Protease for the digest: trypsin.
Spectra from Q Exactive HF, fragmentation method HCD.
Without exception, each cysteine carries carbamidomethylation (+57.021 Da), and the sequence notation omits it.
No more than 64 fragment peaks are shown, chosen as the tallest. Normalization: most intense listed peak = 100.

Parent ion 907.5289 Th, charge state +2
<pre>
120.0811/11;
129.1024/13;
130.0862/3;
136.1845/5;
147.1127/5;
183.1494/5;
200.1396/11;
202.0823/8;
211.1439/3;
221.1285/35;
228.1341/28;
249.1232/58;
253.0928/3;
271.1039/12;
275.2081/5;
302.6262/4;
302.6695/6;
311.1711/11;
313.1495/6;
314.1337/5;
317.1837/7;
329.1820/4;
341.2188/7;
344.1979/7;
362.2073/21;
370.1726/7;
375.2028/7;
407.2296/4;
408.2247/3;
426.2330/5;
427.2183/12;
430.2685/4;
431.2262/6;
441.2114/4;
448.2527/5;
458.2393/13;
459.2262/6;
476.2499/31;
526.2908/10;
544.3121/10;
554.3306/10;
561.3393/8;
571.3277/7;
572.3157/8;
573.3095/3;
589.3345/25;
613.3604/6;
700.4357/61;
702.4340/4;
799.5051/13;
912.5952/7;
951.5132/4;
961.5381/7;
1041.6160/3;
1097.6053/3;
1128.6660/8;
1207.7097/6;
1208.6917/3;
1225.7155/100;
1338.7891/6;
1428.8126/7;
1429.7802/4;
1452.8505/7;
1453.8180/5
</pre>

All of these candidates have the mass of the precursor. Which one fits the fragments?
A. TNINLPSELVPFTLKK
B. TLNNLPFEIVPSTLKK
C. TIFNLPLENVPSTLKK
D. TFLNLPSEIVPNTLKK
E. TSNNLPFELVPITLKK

D fits best. Counting the matched b and y ions gives 3 for A, 3 for B, 10 for C, 14 for D and 2 for E.

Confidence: confident
Ions assigned:
147.1127,y(1)
275.2081,y(2)
700.4357,y(6)
799.5051,y(7)
912.5952,y(8)
1128.6660,y(10)
1225.7155,y(11)
613.3604,y(11)^2
1338.7891,y(12)
1452.8505,y(13)
249.1232,b(2)
362.2073,b(3)
476.2499,b(4)
589.3345,b(5)
129.1024,y(1)-H2O
130.0862,y(1)-NH3
1207.7097,y(11)-H2O
1208.6917,y(11)-NH3
344.1979,b(3)-H2O
458.2393,b(4)-H2O
459.2262,b(4)-NH3
571.3277,b(5)-H2O
221.1285,a(2)
448.2527,a(4)
561.3393,a(5)
183.1494,internal LP-CO
200.1396,internal LN-CO
211.1439,internal LP
228.1341,internal LN
311.1711,internal VPN
313.1495,internal PNT
314.1337,internal PSE
329.1820,internal NTL
341.2188,internal LNL
375.2028,internal FLN
426.2330,internal PNTL
427.2183,internal LPSE
526.2908,internal PSEIV
554.3306,internal PNTLK
120.0811,immonium F